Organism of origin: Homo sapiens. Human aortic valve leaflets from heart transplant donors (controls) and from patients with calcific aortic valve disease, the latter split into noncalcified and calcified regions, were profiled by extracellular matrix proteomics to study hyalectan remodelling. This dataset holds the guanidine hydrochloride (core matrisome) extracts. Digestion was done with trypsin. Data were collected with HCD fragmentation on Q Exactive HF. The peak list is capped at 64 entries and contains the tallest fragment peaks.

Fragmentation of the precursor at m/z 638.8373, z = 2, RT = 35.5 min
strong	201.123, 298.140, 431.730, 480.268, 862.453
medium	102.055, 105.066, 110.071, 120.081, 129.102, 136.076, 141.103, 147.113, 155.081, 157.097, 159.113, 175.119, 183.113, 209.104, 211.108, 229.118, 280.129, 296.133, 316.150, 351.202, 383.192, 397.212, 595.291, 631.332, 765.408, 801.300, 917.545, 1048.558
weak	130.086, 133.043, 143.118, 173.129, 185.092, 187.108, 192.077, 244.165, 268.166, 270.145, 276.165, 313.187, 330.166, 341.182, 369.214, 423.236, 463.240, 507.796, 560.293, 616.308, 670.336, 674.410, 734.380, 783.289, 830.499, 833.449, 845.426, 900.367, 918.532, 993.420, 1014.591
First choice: EVSVPGLDPAHR
How sure: very high, 99%
Elemental formula: C55H89N17O18; Monoisotopic mass: 1275.6571 Da; Error: +2.3 ppm; Share of listed intensity explained: 67%; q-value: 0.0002; From protein: Tenascin-X (TNXB, P22105); Protein positions: 1828-1839; Protein's organism: Homo sapiens; Precursor neutral mass: 1275.660 Da
Annotation: y8 at 862.453, y4 at 480.268, b3-H2O at 298.140, a2 at 201.123, y8++ at 431.730, b3 at 316.150, b2 at 229.118, y1 at 175.119, internal-AH at 209.104, imm H at 110.071, internal-PGLD at 383.192, b2-H2O at 211.108, y10 at 1048.558, y7 at 765.408, internal-VS-CO at 159.113, a1 at 102.055, b4-H2O at 397.212, internal-PG at 155.081, y5 at 595.291, internal-PGL at 268.166, y8-NH3 at 845.426, internal-VS at 187.108, y4-NH3 at 463.240, internal-SVPG at 341.182